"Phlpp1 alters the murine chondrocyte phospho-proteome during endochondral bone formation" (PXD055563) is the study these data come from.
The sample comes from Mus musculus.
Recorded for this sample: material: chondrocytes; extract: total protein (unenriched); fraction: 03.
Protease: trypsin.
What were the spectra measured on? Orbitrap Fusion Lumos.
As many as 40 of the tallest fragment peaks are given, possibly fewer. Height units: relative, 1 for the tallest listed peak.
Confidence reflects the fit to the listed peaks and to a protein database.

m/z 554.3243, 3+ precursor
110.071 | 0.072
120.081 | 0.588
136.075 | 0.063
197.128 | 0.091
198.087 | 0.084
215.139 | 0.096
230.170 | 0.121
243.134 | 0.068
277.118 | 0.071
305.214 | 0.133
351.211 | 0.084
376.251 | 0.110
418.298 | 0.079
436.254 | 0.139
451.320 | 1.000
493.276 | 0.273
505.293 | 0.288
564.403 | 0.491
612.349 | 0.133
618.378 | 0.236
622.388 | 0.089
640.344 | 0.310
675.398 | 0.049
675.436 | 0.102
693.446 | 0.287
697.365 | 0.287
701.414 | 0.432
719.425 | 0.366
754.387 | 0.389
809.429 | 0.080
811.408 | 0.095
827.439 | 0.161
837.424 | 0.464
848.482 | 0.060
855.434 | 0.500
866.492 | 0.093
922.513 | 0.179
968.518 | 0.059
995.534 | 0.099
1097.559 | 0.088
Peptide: (+304.21)-MGFGGTLEIK(+304.21)
Probability correct: 0.99
Modifications: a TMTpro tag on the N-terminus and a TMTpro tag on K10
Error: -0.3 ppm
Intensity explained: 67%
Bonds covered: 9 of 9
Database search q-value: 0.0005
Species: Mus musculus
Measured neutral mass: 1659.951 Da
Residues the ladder does not order: none
Ions assigned: 451.320: y1; 564.403: y2; 693.446: y3; 436.254: b1; 493.276: b2; 640.344: b3; 697.365: b4; 754.387: b5; 855.434: b6; 968.518: b7; 1097.559: b8; 675.436: y3-H2O; 837.424: b6-H2O; 612.349: a3; 827.439: a6; 197.128: internal TL-H2O; 215.139: internal TL; 243.134: internal LE; 120.081: immonium F; 305.214: tag ion